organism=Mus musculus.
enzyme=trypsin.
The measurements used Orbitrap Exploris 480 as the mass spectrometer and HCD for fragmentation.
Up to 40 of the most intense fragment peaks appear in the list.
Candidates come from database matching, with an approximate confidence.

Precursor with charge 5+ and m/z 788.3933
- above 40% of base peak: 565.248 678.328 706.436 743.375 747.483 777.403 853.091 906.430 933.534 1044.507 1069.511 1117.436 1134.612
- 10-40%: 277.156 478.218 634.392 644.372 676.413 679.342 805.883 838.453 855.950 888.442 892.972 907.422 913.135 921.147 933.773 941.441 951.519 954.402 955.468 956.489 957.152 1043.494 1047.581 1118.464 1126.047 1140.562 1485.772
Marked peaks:
478.218: y4
565.248: y5
676.413: b6
678.328: y6
743.375: b13^2
777.403: y7
853.091: b22^3
888.442: y8-H2O
906.430: y8
955.468: b17^2
957.152: b26^3
1069.511: y9
1140.562: y10
1485.772: b13
Match: LALQLHPDRNPDDPQAQEKFQDLGAAYEVLSDSEK (high)
Chemical formula: C171H265N47O60; Theoretical neutral mass: 3936.9130 Da; Bonds covered: 11 of 34; Source protein: DnaJ homolog subfamily B member 11 (Dnajb11, Q99KV1); Protein positions: 48-82; Precursor neutral mass: 3936.930 Da; Residues the ladder does not order: L1-H6, P7-D13, P14-Q17, E18-D22, L23-A25, D32-K35